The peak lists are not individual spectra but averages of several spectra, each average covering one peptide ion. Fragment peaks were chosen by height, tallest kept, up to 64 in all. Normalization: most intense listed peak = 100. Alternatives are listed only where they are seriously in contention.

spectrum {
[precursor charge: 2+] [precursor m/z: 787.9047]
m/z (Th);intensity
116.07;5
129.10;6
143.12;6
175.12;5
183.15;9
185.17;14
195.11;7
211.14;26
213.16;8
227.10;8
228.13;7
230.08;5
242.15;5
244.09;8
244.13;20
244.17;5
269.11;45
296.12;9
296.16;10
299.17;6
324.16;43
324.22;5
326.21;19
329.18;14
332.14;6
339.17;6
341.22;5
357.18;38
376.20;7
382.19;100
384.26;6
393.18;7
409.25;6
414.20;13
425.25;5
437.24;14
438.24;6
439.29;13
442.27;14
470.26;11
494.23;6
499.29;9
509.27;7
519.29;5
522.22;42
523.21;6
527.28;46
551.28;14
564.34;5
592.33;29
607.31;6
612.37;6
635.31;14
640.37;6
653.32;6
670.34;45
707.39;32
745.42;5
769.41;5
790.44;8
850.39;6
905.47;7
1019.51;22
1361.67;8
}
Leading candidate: IVDN(deam)INDSALASVSR [probable]
Mods: deamidation on N4; Formula: C65H111N19O26; Calculated mass: 1573.7948 Da; Cleavages seen: 6 of 14; Source protein: Fe(2+) transporter FeoB (feoB, P33650); Protein positions: 538-552
Explained peaks:
  175.12 y1
  185.17 a2
  213.16 b2
  519.29 y5
  653.32 b6-NH3
  670.34 b6
  790.44 y8
  905.47 y9
  1019.51 y10

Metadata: Origin (species): Escherichia coli. Fragmentation: HCD.